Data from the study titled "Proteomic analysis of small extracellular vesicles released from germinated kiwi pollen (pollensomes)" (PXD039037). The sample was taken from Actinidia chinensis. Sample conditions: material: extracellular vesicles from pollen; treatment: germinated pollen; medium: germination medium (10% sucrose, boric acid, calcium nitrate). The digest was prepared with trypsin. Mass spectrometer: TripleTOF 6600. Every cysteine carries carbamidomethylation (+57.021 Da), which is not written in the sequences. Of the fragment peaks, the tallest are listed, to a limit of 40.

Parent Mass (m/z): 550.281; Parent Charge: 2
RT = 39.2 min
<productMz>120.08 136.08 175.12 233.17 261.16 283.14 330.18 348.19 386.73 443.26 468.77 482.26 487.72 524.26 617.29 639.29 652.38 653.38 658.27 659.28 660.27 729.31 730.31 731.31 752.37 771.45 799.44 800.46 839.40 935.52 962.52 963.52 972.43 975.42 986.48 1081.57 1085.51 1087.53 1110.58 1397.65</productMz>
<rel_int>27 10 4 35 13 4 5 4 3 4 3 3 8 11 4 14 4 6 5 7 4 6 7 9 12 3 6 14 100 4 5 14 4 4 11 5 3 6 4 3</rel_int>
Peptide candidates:
  LFSIDWYR [confident]
Molecular formula: C54H74N12O13; Intensity explained: 63%; Backbone bonds with an ion: 6 of 7; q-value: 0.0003; Residues the ladder does not order: W6-Y7
Labelled peaks: 839.40 [y6] | 233.17 [a2] | 120.08 [imm F] | 639.29 [y4] | 261.16 [b2] | 752.37 [y5] | 524.26 [y3] | 986.48 [y7] | 136.08 [imm Y] | 330.18 [b3-H2O] | 175.12 [y1] | 348.19 [b3] | 443.26 [b4-H2O]
Probable co-eluting peptide: LDRPGLFYFISGVAGHCER, charge 4, m/z 549.28; its peaks: 652.38 [b6] | 729.31 [y6] | 972.43 [y9] | 1085.51 [y10]